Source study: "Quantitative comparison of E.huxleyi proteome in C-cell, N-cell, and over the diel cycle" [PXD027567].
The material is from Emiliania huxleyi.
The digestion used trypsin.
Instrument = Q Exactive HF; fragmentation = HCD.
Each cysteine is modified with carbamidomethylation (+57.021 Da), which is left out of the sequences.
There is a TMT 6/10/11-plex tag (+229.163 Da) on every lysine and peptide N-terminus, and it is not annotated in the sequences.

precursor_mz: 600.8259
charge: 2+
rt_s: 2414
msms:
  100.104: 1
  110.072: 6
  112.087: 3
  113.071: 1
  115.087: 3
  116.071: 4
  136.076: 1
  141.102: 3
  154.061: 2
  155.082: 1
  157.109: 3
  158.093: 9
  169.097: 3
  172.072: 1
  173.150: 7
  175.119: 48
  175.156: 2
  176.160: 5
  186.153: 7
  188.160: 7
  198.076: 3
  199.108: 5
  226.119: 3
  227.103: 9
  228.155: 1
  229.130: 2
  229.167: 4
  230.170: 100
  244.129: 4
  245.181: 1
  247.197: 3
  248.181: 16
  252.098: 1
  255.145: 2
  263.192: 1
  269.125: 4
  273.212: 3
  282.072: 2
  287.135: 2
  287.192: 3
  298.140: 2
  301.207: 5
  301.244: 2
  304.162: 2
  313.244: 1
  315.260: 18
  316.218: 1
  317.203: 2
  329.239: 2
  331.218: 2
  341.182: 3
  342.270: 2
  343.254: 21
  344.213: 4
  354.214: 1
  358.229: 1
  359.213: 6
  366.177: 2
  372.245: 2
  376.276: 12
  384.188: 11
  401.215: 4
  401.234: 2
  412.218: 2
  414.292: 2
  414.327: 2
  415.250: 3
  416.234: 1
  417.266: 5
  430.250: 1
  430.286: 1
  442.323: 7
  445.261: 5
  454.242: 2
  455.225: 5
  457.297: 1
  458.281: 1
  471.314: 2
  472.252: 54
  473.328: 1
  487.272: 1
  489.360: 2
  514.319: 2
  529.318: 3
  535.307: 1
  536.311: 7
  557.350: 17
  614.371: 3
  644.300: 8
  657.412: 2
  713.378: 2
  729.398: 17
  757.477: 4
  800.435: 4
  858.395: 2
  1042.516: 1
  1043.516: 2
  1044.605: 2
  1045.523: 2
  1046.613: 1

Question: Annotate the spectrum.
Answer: 112.087 imm(R-NH3) | 141.102 internal-AP-CO | 157.109 y1-H2O | 158.093 y1-NH3 | 169.097 internal-AP | 175.119 y1 | 199.108 internal-PE-CO | 227.103 internal-PE | 230.170 intact tag | 287.135 y2-NH3 | 298.140 internal-APE | 304.162 y2 | 315.260 a1 | 343.254 b1 | 384.188 y3-NH3 | 401.215 y3 | 414.327 a2 | 442.323 b2 | 454.242 y4-H2O | 455.225 y4-NH3 | 472.252 y4 | 557.350 b3 | 614.371 b4 | 644.300 y6 | 729.398 b5 | 800.435 b6 | 858.395 y8

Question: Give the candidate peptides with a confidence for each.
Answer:
- IVDGDAPER (confidence 99%)

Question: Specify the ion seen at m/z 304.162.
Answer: For m/z 304.162, the assignment is y2: the last 2 residues (ER), charge 1+.

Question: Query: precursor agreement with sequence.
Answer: Against the calculated m/z of 600.8247, the error is +1.9 ppm.

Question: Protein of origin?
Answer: Clp R domain-containing protein (EMIHUDRAFT_115562, R1CRR8), residues 300 to 308 (other genes whose proteins hold it: 1).

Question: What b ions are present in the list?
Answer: b1, b2, b3, b4, b5 and b6.